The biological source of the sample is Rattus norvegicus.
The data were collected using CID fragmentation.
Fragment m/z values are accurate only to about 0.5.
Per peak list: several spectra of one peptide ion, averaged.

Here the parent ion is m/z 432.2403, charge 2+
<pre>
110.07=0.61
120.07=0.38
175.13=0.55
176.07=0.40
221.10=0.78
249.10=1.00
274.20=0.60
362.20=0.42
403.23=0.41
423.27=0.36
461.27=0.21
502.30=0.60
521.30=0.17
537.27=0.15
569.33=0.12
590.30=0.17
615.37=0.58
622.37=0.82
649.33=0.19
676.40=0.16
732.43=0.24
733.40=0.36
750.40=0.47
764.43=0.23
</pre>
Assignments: 110.07 [imm. H], 175.13 [y1], 221.10 [a2], 249.10 [b2], 274.20 [y2], 362.20 [b3], 403.23 [y3], 423.27 [precursor-H2O 2+], 461.27 [b4], 502.30 [y4], 590.30 [b5], 615.37 [y5]
Ranked matches: {"Q[-17.0265]HLVEVR": "99%"}
Matched intensity: 63%
Source protein: Cytoplasmic dynein 1 heavy chain 1 (Dync1h1, P38650)
Position in protein: 3300-3306
Taxon: Rattus norvegicus
Stretches of unproven order: Q1-H2